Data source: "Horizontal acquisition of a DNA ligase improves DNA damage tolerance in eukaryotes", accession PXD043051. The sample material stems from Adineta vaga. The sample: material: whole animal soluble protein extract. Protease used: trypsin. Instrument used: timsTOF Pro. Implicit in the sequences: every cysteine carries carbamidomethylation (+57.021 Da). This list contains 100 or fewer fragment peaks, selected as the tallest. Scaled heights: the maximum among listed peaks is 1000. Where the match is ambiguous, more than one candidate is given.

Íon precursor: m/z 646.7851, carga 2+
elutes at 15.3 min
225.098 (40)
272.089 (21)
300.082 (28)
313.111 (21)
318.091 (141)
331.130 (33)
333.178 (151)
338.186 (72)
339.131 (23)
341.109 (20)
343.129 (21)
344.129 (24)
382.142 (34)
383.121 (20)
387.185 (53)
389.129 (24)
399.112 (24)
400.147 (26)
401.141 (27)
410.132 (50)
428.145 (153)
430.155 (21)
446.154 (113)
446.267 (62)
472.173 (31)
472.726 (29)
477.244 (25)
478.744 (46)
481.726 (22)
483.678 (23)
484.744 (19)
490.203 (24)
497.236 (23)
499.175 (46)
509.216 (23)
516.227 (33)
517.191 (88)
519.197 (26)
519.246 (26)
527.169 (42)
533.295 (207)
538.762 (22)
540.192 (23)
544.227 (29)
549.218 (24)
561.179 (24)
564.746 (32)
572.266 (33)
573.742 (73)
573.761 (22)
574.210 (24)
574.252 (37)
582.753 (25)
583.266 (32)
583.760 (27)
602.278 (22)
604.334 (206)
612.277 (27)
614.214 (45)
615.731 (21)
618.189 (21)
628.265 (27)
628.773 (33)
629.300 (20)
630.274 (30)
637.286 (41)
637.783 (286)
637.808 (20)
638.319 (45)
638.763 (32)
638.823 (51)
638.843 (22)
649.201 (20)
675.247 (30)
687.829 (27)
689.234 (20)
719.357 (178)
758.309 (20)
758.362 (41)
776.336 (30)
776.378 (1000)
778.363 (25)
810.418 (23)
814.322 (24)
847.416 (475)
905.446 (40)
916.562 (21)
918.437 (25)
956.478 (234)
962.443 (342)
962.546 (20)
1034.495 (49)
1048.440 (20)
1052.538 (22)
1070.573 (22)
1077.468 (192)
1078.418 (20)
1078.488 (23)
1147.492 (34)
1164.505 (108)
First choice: GASDDAGDASLGEK - 99%
Mods: none | Calculated monoisotopic mass: 1291.5528 Da | Precursor error: +2.2 ppm | Intensity explained: 66% | Bond coverage: 10 of 13 | Order not fixed by the main ion series: G1-A2, G12-K14
Fragment ions: SDD-H2O internal = 300.082, b4-H2O = 313.111, SDD internal = 318.091, b4 = 331.130, y3 = 333.178, DASL internal = 387.185, ASDD internal = 389.129, b5-H2O = 428.145, b5 = 446.154, y4 = 446.267, y10-H2O^2+ = 472.726, y10^2+ = 481.726, b6-H2O = 499.175, b6 = 517.191, y5 = 533.295, y12-H2O^2+ = 573.742, b7 = 574.210, y12-NH3^2+ = 574.252, y12^2+ = 582.753, y6 = 604.334, precursor-H2O^2+ = 637.783, b8 = 689.234, y7 = 719.357, y8-H2O = 758.362, y8 = 776.378, y9 = 847.416, y10 = 962.443, y11 = 1077.468, y12-NH3 = 1147.492, y12 = 1164.505